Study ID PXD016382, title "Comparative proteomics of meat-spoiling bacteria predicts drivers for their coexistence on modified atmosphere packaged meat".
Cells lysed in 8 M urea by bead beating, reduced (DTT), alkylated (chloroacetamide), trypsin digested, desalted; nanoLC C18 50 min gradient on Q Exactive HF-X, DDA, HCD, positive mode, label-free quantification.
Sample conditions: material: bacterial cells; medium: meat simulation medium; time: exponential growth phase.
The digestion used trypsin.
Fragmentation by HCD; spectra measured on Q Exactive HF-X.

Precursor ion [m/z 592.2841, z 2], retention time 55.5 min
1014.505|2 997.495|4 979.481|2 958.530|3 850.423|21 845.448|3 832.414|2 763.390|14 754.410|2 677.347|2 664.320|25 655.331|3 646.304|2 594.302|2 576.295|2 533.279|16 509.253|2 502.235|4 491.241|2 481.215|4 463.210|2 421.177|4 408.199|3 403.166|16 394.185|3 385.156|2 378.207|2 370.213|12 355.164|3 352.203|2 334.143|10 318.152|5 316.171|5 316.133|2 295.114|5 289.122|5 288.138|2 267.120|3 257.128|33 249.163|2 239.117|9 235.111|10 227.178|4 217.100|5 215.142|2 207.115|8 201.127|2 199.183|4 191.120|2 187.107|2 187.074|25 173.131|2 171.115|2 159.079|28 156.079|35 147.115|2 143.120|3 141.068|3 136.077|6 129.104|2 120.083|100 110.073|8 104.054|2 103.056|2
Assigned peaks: 156.079 = y1 | 257.128 = y2 | 370.213 = y3 | 533.279 = y4 | 664.320 = y5 | 763.390 = y6 | 850.423 = y7 | 997.495 = y8 | 187.074 = b2 | 334.143 = b3 | 421.177 = b4 | 239.117 = y2-H2O | 352.203 = y3-H2O | 646.304 = y5-H2O | 832.414 = y7-H2O | 979.481 = y8-H2O | 316.133 = b3-H2O | 403.166 = b4-H2O | 502.235 = b5-H2O | 159.079 = a2 | 207.115 = int FS-CO | 215.142 = int LT | 217.100 = int FS-H2O | 235.111 = int FS | 267.120 = int MY-CO | 295.114 = int MY | 318.152 = int SVM | 378.207 = int YLT | 394.185 = int VMY | 408.199 = int MYL | 481.215 = int SVMY | 509.253 = int MYLT | 104.054 = M immonium | 110.073 = H immonium | 120.083 = F immonium | 136.077 = Y immonium
Possible peptides:
* DAFSVMYLTH (prob. 99%)
Modified residues: none
Calculated monoisotopic mass: 1182.5379 Da
Error: +13.3 ppm
Intensity explained: 86%
Bonds covered: 8 of 9
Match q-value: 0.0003
Protein match: DegV family protein (RAK27_05585, A0AAW9JX98)
Neutral mass: 1182.554 Da